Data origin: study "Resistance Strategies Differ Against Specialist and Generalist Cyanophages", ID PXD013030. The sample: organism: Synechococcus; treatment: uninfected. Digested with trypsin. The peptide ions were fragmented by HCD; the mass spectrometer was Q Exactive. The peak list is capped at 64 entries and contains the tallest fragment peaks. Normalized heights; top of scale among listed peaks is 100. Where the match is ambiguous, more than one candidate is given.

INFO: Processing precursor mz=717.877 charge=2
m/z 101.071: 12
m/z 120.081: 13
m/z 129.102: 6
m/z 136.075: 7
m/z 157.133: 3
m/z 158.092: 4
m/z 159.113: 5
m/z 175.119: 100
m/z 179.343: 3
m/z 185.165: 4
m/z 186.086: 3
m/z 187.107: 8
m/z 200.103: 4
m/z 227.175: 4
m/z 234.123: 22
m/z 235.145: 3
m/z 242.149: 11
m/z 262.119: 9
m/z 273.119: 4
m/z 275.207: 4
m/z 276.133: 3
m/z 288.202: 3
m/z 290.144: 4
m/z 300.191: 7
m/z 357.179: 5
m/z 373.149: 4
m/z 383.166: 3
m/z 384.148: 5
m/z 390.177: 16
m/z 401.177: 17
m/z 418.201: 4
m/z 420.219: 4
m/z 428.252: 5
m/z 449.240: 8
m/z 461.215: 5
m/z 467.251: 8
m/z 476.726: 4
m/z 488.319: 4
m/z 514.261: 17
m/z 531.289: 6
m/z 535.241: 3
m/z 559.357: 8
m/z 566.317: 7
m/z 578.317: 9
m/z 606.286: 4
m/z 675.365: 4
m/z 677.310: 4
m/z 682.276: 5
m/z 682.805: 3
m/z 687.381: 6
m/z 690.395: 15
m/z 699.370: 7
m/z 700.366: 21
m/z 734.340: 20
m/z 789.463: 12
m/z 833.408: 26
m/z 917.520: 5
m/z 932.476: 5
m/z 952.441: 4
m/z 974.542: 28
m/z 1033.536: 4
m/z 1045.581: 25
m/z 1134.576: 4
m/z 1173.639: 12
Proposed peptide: NFQAGQVMASLIR [very strong]
Mods: none; Elemental formula: C62H103N19O18S; Monoisotopic mass: 1433.7449 Da; Matched intensity: 53%; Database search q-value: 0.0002; Neutral mass: 1433.739 Da
Peak assignments:
175.119  y(1)
288.202  y(2)
488.319  y(4)
559.357  y(5)
690.395  y(6)
789.463  y(7)
917.520  y(8)
974.542  y(9)
1045.581  y(10)
1173.639  y(11)
262.119  b(2)
390.177  b(3)
461.215  b(4)
158.092  y(1)-17
578.317  y(11)-18^2
373.149  b(3)-17
234.123  a(2)
186.086  internal-GQ
200.103  internal-QA
227.175  internal-LI
276.133  internal-FQ
101.071  imm Q
120.081  imm F